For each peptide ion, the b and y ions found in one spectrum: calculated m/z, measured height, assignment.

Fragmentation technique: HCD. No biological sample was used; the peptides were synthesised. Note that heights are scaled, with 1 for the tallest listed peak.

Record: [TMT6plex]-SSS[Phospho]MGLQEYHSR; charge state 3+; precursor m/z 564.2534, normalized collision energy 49
```text
175.119[1.00] (y1)
200.109[0.19] (y3 2+)
262.151[0.65] (y2)
281.640[0.04] (y4 2+)
317.202[0.62] (b1)
399.210[0.41] (y3)
404.234[0.22] (b2)
562.273[0.46] (y4)
571.233[0.03] (b3)
691.316[0.22] (y5)
759.295[0.09] (b5)
819.374[0.11] (y6)
```

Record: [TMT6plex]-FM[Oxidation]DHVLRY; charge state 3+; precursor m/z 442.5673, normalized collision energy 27
```text
182.081[0.09] (y1)
338.182[0.06] (y2)
344.200[0.26] (y5 2+)
377.239[0.06] (b1)
388.684[0.30] (b4 2+)
438.218[0.09] (b5 2+)
451.266[0.98] (y3)
494.760[0.02] (b6 2+)
524.274[0.04] (b2)
550.335[1.00] (y4)
639.301[0.23] (b3)
687.394[0.13] (y5)
776.360[0.09] (b4)
802.421[0.06] (y6)
```

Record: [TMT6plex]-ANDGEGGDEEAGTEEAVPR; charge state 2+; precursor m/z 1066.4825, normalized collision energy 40
```text
175.119[0.33] (y1)
272.172[0.59] (y2)
301.207[0.35] (b1)
415.250[0.20] (b2)
442.277[0.35] (y4)
530.277[1.00] (b3)
571.320[0.26] (y5)
716.341[0.30] (b5)
858.432[0.13] (y8)
929.469[0.30] (y9)
945.411[0.54] (b8)
1058.511[0.12] (y10)
1074.454[0.13] (b9)
1187.554[0.44] (y11)
1203.496[0.22] (b10)
1331.555[0.13] (b12)
1416.624[0.31] (y14)
1602.688[0.52] (y16)
```

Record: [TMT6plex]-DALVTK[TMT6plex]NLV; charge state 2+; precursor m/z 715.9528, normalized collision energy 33
```text
345.197[0.43] (b1)
416.234[0.29] (b2)
529.318[0.43] (b3)
543.850[0.43] (b6 2+)
600.871[0.71] (b7 2+)
628.387[0.43] (b4)
657.413[1.00] (b8 2+)
803.519[0.43] (y5)
902.587[0.29] (y6)
1015.671[0.14] (y7)
1086.692[0.29] (b6)
```

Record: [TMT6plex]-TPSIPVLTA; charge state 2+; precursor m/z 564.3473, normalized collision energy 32
```text
191.103[0.39] (y2)
304.187[0.05] (y3)
331.218[0.12] (b1)
500.308[0.05] (y5)
515.303[0.11] (b3)
628.387[1.00] (b4)
725.440[0.03] (b5)
824.508[0.77] (b6)
937.592[0.19] (b7)
```

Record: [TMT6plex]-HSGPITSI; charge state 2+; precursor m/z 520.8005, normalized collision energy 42
```text
110.071[0.02] (imm(H))
132.102[0.11] (y1)
219.134[0.19] (y2)
304.671[0.20] (b4 2+)
320.182[0.01] (y3)
361.213[0.04] (b5 2+)
367.229[0.26] (b1)
411.737[0.02] (b6 2+)
454.261[0.15] (b2)
455.253[0.04] (b7 2+)
511.283[1.00] (b3)
608.335[0.05] (b4)
721.419[0.10] (b5)
822.467[0.01] (b6)
```